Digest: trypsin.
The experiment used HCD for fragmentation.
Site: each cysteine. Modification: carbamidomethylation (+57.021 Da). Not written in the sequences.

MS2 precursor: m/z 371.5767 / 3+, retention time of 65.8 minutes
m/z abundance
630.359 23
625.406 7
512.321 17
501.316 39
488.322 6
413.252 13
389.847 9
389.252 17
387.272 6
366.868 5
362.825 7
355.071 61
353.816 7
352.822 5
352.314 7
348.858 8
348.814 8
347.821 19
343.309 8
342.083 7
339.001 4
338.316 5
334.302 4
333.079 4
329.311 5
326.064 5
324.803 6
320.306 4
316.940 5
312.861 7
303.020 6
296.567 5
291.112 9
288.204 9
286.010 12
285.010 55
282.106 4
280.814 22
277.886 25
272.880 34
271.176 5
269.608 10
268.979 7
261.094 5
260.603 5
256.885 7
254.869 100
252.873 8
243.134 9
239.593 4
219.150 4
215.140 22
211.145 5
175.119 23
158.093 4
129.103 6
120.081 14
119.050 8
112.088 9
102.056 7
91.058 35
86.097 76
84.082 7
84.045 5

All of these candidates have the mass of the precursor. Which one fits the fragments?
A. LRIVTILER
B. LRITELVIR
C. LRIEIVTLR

Best fit: C

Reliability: 0.99
Interpreted peaks: imm(E-H2O) = 84.045, imm(L/I) = 86.097, imm(E) = 102.056, imm(R-NH3) = 112.088, y1-NH3 = 158.093, y1 = 175.119, y2-NH3 = 271.176, y2 = 288.204, y3 = 389.252, y4 = 488.322, b4 = 512.321, b5 = 625.406